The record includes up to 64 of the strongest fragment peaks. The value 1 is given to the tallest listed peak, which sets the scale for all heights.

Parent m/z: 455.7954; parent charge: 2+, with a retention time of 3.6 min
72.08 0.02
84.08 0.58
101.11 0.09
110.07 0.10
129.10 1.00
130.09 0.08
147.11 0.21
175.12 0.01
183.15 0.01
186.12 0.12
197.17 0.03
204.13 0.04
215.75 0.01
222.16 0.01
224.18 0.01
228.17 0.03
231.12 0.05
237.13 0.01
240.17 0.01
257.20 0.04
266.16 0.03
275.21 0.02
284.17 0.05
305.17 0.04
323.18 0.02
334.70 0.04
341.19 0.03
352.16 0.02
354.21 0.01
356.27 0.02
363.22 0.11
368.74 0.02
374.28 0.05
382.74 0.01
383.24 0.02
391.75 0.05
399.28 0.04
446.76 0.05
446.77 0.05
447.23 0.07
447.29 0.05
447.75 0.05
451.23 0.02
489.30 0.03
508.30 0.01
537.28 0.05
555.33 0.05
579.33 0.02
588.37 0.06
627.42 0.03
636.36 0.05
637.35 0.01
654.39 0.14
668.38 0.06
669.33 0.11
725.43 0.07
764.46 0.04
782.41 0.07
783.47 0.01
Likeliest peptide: KKVTAVHK (high)
PTMs: none
Chemical formula: C41H75N13O10
Share of listed intensity explained: 61%
Cleavages seen: 6 of 7
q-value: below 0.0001
From protein: Isocitrate dehydrogenase [NAD] subunit, mitochondrial (100115212, A0A7M7Q8T7)
Residues: 202-209
Protein's organism: Nasonia vitripennis
Order not fixed by the main ion series: T4-A5
Fragment assignments: y1+ = 147.11, y2+ = 284.17, y3+ = 383.24, y5+ = 555.33, y6+ = 654.39, y7++ = 391.75, b2+ = 257.20, b3+ = 356.27, b6+ = 627.42, b7++ = 382.74, y1-H2O+ = 129.10, y1-NH3+ = 130.09, y2-H2O+ = 266.16, b2-NH3+ = 240.17, a1+ = 101.11, imm(V) = 72.08, imm(K-NH3) = 84.08, imm(H) = 110.07

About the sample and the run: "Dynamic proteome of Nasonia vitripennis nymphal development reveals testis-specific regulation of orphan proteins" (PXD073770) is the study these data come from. The sample derives from Nasonia vitripennis. Digestion of the proteins employed trypsin. MS/MS acquired on Q Exactive HF.